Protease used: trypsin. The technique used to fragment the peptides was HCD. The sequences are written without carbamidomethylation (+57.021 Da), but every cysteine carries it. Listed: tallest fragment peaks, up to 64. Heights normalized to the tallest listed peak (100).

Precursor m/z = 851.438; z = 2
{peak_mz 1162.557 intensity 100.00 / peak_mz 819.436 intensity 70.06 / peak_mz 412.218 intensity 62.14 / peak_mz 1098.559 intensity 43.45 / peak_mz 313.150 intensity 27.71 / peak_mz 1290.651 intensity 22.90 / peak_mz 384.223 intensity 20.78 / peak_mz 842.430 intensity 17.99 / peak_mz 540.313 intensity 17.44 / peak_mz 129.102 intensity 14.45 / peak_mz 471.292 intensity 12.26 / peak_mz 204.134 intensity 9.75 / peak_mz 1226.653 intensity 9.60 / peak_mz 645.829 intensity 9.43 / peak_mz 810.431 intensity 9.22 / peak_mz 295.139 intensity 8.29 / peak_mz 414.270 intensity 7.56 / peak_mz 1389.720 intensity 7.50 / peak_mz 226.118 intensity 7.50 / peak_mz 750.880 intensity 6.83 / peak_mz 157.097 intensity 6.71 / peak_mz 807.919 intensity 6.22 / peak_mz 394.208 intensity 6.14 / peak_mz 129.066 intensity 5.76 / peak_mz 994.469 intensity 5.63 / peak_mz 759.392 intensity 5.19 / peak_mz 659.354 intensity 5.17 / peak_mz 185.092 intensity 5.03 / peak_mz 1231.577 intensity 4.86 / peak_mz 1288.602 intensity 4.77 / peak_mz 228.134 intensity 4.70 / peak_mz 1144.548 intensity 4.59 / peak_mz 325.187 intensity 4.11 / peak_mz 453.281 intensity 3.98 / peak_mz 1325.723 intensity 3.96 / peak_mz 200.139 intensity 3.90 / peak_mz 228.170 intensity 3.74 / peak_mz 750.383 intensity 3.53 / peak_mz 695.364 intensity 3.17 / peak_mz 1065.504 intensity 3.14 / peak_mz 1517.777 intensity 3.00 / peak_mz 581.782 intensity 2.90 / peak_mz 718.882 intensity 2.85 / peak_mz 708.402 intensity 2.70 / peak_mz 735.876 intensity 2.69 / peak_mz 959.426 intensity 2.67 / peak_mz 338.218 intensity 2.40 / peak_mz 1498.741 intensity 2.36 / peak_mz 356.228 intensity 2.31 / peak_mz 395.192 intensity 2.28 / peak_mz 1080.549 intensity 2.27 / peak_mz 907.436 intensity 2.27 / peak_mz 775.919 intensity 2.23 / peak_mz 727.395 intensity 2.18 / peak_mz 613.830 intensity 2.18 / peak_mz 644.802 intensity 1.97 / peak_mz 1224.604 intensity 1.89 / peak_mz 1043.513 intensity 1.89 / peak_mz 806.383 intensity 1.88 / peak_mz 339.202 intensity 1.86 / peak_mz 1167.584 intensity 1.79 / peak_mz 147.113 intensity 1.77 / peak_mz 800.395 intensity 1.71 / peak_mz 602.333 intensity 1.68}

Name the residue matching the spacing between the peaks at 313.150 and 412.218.
A gap of 99.068 fits valine (V), residue mass 99.068.

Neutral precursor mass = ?
By the relation M = (m/z − 1.00728) × 2, M is 1700.861 Da.

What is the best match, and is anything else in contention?
#1 SPQVKPASTM[Oxidation]GMGPLGK, probability 99%

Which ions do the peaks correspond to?
1162.557	y12
819.436	parent-CH4SO^2
412.218	b4
1098.559	y12-CH4SO
313.150	b3
1290.651	y13
384.223	a4
842.430	parent-H2O^2
540.313	b5
129.102	y1-H2O
471.292	y5
204.134	y2
1226.653	y13-CH4SO
645.829	y13^2
295.139	b3-H2O
414.270	y4
1389.720	y14
226.118	int(PQ)
750.880	y15-NH3^2
157.097	a2
807.919	y16^2
394.208	b4-H2O
994.469	y10
759.392	y15^2
659.354	y7
185.092	b2
1231.577	b12
1288.602	b13
228.134	int(QV)
1144.548	y12-H2O
325.187	int(PQV)
453.281	int(PQVK)
1325.723	y14-CH4SO
200.139	int(QV-CO)
228.170	int(VK)
750.383	y15-H2O^2
695.364	y14^2
1065.504	y11
1517.777	y15
581.782	y12^2
708.402	b7
1498.741	b15
356.228	int(QVK)
395.192	b4-NH3
907.436	y9
775.919	y16-CH4SO^2
727.395	y15-CH4SO^2
613.830	y13-CH4SO^2
644.802	b13^2
1224.604	b13-CH4SO
1043.513	b10
806.383	y8
1167.584	b12-CH4SO
147.113	y1
602.333	y6

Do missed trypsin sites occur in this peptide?
There are none.